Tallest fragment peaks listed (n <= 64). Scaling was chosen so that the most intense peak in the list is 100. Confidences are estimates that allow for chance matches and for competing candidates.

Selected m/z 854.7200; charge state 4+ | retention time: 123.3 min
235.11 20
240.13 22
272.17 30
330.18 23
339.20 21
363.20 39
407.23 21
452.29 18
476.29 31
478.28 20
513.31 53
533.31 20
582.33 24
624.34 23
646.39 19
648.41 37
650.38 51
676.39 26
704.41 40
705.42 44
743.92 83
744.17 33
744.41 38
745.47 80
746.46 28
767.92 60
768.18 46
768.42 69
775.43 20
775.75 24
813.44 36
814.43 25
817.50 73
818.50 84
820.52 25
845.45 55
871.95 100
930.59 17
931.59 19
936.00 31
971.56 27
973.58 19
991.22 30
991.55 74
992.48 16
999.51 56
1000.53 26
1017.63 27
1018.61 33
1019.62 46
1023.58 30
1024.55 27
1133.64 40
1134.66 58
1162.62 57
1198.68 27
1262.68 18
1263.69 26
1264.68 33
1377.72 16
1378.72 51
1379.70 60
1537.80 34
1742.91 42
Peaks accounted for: y2 +PR = 272.17; y5 +GAI = 513.31; y6 +H = 650.38; y7 +Y = 813.44; y7^2+ = 407.23; y8 +W = 999.51; y14 = 1742.91; y14^2+ = 871.95; y15^2+ +K = 936.00; y15^3+ = 624.34; y19^2+ = 1162.62; y19^3+ = 775.43; y25^3+ = 991.22; y26^3+ +P = 1023.58; y26^4+ = 767.92; b2 +FS = 235.11; y13-18^2+ = 814.43; b3-18 = 330.18; internal-PLQ = 339.20; internal-PLQL = 452.29; internal-PPPLQ = 533.31; internal-PEVQK = 582.33; internal-PPPLQL = 646.39; internal-PPLQLV = 648.41; y26^4+ iso1 = 768.18; y26^4+ iso2 = 768.42
Best match: FSIPPPLQLVPEVQKPLYEQLWYHGAIPR [90%]
Mods: none | Elemental formula: C165H247N39O40 | Calculated mass: 3414.8493 Da | Mass error: +0.5 ppm | Bonds covered: 11 of 28 | Species: Mus musculus | Observed mass: 3414.851 Da | Residues whose order the peaks leave open: F1-S2, P5-V10, P11-Q14, P16-L21, G25-I27, P28-R29

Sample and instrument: Origin (species): Mus musculus. Peptides were produced with trypsin as the protease. Fragment spectra were generated by HCD and measured on Orbitrap Exploris 480.